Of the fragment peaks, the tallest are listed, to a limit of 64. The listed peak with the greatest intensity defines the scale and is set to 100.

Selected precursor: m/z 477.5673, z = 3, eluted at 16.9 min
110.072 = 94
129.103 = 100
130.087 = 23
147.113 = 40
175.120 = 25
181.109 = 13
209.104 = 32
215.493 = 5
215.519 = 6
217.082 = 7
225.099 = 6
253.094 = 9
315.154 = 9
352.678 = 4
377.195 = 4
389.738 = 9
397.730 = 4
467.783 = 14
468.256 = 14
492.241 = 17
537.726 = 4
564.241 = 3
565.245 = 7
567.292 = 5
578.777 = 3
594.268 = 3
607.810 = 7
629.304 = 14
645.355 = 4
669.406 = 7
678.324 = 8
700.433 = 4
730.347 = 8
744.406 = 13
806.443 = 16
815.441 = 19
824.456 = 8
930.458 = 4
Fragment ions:
- 175.12: y1 +R
- 492.24: y4 +STE
- 629.30: y5 +H
- 315.15: y5(2+)
- 730.35: y6 +T
- 930.46: y8 +SL
- 110.07: imm(H)
Match: KENESLTHSTER
Match probability: 90%
Modifications: none | Elemental formula: C57H95N19O24 | Calculated mass: 1429.6797 Da | Precursor error: +0.2 ppm | Backbone bonds with an ion: 5 of 11 | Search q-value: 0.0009 | Protein: Palladin (Palld, Q9ET54) | Precursor neutral mass: 1429.680 Da | Stretches of unproven order: K1-E4, S5-L6, S9-E11

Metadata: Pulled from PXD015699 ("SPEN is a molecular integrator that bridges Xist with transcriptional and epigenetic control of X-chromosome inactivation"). Source organism: Mus musculus. Conditions of this sample: material: nuclear extract; extract: GFP-trap immunoprecipitate. The sample was digested using trypsin. These are HCD spectra acquired on Q Exactive HF-X.